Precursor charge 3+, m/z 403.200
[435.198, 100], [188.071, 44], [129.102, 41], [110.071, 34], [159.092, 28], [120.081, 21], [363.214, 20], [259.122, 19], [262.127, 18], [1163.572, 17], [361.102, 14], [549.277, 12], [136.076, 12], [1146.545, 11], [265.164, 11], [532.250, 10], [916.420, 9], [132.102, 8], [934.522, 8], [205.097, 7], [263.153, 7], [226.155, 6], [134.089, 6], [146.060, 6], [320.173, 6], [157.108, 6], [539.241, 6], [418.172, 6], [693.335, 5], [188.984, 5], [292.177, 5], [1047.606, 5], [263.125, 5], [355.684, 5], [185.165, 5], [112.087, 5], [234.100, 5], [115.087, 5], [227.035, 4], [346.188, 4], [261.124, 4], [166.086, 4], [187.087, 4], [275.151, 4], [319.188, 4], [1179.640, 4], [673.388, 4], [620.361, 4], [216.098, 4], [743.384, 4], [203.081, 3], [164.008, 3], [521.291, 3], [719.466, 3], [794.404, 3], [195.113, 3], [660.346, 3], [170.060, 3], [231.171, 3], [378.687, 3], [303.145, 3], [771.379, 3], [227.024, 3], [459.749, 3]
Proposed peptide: RYDPKTNQW
Probability: 99%
Formula: C54H78N16O16
Intensity explained: 31%
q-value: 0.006
From protein: Kelch-like protein 20 (KLHL20, Q9Y2M5)
Neutral mass: 1206.578 Da
Assigned peaks: 112.087 imm R-NH3 | 136.076 imm Y | 159.092 imm W | 187.087 y1-H2O | 205.097 y1 | 292.177 a2 | 303.145 b2-NH3 | 320.173 b2 | 378.687 y6-NH3^2 | 418.172 b3-NH3 | 435.198 b3 | 532.250 b4 | 660.346 b5 | 743.384 b6-H2O

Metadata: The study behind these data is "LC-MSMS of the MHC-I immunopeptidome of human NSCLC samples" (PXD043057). This one is from Homo sapiens. Sample conditions: material: lung tumor tissue; clinical group: non-small cell lung carcinoma; extract: MHC class I immunoprecipitation (W6/32), eluted peptides. The peptides under study were measured in the absence of a protease digestion step. The experiment used orbitrap as its mass spectrometer.